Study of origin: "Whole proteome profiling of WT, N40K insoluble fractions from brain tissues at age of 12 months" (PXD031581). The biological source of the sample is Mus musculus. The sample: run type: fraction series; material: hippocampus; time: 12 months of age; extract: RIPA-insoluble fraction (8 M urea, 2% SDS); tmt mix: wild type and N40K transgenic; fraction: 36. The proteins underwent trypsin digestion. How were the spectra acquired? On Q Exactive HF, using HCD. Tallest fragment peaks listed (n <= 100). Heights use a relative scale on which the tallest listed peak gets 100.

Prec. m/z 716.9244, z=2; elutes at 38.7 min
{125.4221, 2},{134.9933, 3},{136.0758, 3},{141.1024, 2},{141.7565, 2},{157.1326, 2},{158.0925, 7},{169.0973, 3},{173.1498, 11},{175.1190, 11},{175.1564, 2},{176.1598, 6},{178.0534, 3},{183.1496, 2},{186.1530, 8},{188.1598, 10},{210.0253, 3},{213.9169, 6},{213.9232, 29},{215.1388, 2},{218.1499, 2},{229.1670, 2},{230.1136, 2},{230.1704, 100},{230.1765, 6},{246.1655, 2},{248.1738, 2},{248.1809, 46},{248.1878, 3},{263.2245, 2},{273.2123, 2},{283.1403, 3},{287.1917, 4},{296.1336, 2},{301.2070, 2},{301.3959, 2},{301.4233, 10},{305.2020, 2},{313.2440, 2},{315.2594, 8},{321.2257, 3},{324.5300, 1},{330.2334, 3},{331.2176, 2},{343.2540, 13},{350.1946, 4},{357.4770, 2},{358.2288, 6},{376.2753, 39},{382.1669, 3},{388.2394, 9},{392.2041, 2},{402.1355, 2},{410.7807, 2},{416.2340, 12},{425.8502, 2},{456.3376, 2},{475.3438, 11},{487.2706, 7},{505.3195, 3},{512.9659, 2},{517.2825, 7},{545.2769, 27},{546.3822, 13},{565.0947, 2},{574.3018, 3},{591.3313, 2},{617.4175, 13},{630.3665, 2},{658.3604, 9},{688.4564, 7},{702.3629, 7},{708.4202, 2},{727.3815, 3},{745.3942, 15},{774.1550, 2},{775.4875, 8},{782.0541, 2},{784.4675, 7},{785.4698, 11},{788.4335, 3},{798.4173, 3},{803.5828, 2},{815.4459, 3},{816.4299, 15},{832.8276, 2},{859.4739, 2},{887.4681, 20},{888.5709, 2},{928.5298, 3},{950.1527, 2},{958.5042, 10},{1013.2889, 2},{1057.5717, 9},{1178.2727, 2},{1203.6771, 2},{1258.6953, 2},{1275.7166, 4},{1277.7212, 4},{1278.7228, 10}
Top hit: (tmt)-GEELSAAAVK(tmt)
Certainty: high
PTMs: a TMT 6/10/11-plex tag on the N-terminus and a TMT 6/10/11-plex tag on K10
Molecular formula: C57[13C]8H111N13[15N]2O20
Matched intensity: 50%
Bonds covered: 9 of 9
Protein's organism: Mus musculus
Assignments: 230.17 [whole tag], 376.28 [y1+], 545.28 [b3+], 887.47 [b7+], 745.39 [b5+], 816.43 [b6+], 546.38 [y3+], 617.42 [y4+], 416.23 [b2+], 475.34 [y2+], 958.50 [b8+], 1057.57 [b9+], 388.24 [a2+], 658.36 [b4+], 775.49 [y6+], 517.28 [a3+], 688.46 [y5+], 287.19 [b1+], 798.42 [b6-H2O+], 727.38 [b5-H2O+], 788.43 [a6+], 630.37 [a4+], 888.57 [y7+], 859.47 [a7+], 230.11 [internal-SAA]